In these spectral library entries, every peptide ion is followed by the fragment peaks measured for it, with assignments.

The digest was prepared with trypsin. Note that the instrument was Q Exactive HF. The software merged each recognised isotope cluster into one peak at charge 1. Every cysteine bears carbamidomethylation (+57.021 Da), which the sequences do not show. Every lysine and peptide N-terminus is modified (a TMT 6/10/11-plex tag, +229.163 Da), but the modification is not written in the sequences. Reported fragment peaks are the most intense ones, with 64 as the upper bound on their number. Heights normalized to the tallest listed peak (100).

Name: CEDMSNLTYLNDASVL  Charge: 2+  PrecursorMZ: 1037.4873
> 136.076	68 Y immonium
> 138.055	5
> 146.285	5
> 159.113	10
> 163.680	4
> 170.466	4
> 178.912	4
> 186.125	6
> 202.082	8 internal SN
> 212.509	4
> 212.700	5
> 212.703	11
> 212.709	98
> 228.134	6 internal NL
> 230.077	29 internal ND
> 230.170	28 intact tag
> 237.123	18 internal TY-CO
> 249.160	14 internal YL-CO
> 256.093	6
> 265.118	11 internal TY
> 277.154	13 internal YL
> 279.319	4
> 294.145	7
> 301.114	13 internal NDA
> 309.711	4
> 311.171	6
> 343.161	13 internal LND
> 353.109	12
> 353.218	5
> 366.793	4
> 370.136	13
> 375.816	5
> 375.830	4
> 381.176	14
> 387.272	4
> 390.201	12 b1
> 398.203	5
> 417.669	8
> 463.760	4
> 480.788	5
> 483.694	4
> 491.251	5 a2
> 519.243	10 b2
> 540.238	8
> 573.243	17
> 581.759	6
> 582.249	10
> 634.270	94 b3
> 765.310	57 b4
> 793.609	5
> 852.345	36 b5
> 938.388	11 a6
> 948.371	7 b6-H2O
> 966.386	100 b6
> 1051.472	14 a7
> 1079.467	23 b7
> 1097.206	6
> 1154.809	5
> 1162.506	50 b8-H2O
> 1180.515	25 b8
> 1284.246	5
> 1343.580	9 b9
> 1562.479	5
> 2100.183	6
Match confidence: high, 99%